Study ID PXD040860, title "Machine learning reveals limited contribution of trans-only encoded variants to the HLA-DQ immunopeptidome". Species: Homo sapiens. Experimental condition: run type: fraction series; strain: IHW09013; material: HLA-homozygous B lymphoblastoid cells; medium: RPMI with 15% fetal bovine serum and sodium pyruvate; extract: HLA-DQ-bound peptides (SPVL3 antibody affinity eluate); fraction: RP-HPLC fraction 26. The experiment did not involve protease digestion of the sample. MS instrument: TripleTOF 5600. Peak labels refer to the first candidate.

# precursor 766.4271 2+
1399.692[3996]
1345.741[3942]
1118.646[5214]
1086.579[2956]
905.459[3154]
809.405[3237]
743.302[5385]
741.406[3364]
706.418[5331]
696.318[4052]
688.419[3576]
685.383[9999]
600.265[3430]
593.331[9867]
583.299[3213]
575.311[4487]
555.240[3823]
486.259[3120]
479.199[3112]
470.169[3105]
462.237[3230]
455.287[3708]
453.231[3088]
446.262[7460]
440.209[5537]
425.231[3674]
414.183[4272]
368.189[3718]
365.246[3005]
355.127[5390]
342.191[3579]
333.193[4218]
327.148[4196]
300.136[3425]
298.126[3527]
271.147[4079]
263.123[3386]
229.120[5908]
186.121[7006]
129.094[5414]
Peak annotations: 446.262 is y4 | 593.331 is y5 +F | 706.418 is y6 +I | 1118.646 is y10 | 229.120 is b2 +ID | 600.265 is b6 | 1086.579 is b10 | 575.311 is y5-H2O | 696.318 is b7-NH3 | 809.405 is b8-NH3 | 333.193 is internal FGK | 455.287 is internal DLLI | 462.237 is internal FGKE
Candidates, best first: {"IDNAADLLIFGKEL": "strong, 90%"}
Modified residues: none | Molecular formula: C70H114N16O22 | Error: +6.7 ppm | Bonds covered: 6 of 13 | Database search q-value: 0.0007 | Protein match: Sorting nexin-8 (SNX8, Q9Y5X2) | Taxon: Homo sapiens | Order taken from the database: I1-D2, N3-A4, A5-D6, G11-L14